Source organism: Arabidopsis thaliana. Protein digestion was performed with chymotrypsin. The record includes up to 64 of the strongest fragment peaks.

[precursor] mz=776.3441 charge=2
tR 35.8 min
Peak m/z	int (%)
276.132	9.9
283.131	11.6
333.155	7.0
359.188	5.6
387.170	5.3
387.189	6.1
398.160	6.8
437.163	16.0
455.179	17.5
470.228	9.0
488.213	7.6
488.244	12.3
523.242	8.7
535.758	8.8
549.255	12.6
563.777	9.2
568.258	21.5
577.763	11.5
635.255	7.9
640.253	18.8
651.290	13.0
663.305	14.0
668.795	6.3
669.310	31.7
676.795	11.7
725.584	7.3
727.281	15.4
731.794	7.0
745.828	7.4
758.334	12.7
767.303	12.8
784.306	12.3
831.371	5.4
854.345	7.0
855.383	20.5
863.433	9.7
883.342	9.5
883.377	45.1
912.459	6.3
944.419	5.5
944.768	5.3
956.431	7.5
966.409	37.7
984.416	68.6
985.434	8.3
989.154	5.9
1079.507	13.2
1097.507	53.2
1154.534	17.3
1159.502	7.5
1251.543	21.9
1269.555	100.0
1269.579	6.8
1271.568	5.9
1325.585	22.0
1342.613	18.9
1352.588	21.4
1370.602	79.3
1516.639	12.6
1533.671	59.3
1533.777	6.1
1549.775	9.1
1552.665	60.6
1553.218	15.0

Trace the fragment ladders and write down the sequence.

Precursor at m/z 776.3441 and 2+, hence neutral mass 1550.674 Da.

The y series goes from the C-terminus, and its starting value is water plus a proton (19.018):
y2 283.131: +264.113 = perhaps T + Y (order unknown)
y3 398.160: +115.029 = D
y4 455.179: +57.019 = G
y5 568.258: +113.079 = L/I
y6 669.310: +101.052 = T
MH+ minus the last y ion: 882.37 = residues not identified by this step

The b ions, taken from the N-terminus, build up from a proton (1.007):
b? 640.253: +639.246 = residues not identified by this step
b? 727.281: +87.028 = S
b? 784.306: +57.025 = G
b? 883.377: +99.071 = V
b? 984.416: +101.039 = T
b? 1097.507: +113.091 = L/I
b? 1154.534: +57.027 = G
b? 1269.555: +115.021 = D
b? 1370.602: +101.047 = T
MH+ less water exceeds the last b ion by 163.07, corresponding to Y

These singly charged ions give only part of the sequence: <639.246>SGVTLGDTY. I and L are not distinguished.

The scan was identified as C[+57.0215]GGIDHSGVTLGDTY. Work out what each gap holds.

The gap of 639.246 is C[+57.0215]GGIDH, calculated 639.243.
The peptide's calculated mass is 1550.667 Da.

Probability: 99%
Identified fragments: 283.131 = y2; 387.189 = internal TLGD; 398.160 = y3; 437.163 = y4-H2O; 455.179 = y4; 549.255 = b11²⁺; 568.258 = y5; 577.763 = b12²⁺; 640.253 = b6; 651.290 = y6-H2O; 669.310 = y6; 676.795 = b14-H2O²⁺; 727.281 = b7; 784.306 = b8; 855.383 = a9; 883.377 = b9; 956.431 = a10; 966.409 = b10-H2O; 984.416 = b10; 1079.507 = b11-H2O; 1097.507 = b11; 1154.534 = b12; 1251.543 = b13-H2O; 1269.555 = b13; 1342.613 = a14; 1352.588 = b14-H2O; 1370.602 = b14